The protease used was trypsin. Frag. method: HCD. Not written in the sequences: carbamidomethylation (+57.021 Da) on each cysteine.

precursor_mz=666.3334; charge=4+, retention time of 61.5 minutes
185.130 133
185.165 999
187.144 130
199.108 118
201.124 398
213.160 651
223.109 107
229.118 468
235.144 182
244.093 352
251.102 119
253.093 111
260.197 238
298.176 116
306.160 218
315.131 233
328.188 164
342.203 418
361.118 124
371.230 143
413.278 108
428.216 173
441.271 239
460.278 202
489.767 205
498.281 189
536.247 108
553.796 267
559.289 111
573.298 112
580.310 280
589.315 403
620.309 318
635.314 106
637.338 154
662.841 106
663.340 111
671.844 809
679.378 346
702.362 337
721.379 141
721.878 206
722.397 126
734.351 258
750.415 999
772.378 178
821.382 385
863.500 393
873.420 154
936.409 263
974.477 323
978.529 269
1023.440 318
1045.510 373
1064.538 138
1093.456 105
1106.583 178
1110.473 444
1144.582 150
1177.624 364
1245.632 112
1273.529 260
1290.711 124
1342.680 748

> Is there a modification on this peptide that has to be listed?
No, none.

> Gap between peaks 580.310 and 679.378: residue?
Taking the difference yields 99.068, in agreement with valine (V), residue mass 99.068.

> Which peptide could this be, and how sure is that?
LTLHDVAIDQALVYSSDSNCAELK
Confidence: near certain, 99%

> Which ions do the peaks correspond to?
y2+ (260.20), y4+ (460.28), y5+ (620.31), y6+ (734.35), y7+ (821.38), y8+ (936.41), y9+ (1023.44), y10+ (1110.47), y11+ (1273.53), b5+ (580.31), b6+ (679.38), b7+ (750.42), b8+ (863.50), b9+ (978.53), b9++ (489.77), b10+ (1106.58), b10++ (553.80), b11+ (1177.62), b11++ (589.32), b12+ (1290.71), y3-H2O+ (371.23), y10-NH3+ (1093.46), b12-NH3++ (637.34), a2+ (187.14), AI internal (185.13), ID-CO internal (201.12), YS-CO internal (223.11), ID internal (229.12), DQ internal (244.09), YS internal (251.10), HD internal (253.09), DQA internal (315.13), CAE internal (361.12), AIDQ internal (428.22)
Probably mixed in: LVLDIVPTVATTHVTEMR, charge 3, m/z 665.70; its peaks: b2+ (213.16), y2+ (306.16), b4+ (441.27), y4+ (536.25), y6+ (772.38), y8+ (974.48), y9+ (1045.51), y10+ (1144.58), y11+ (1245.63), y12+ (1342.68)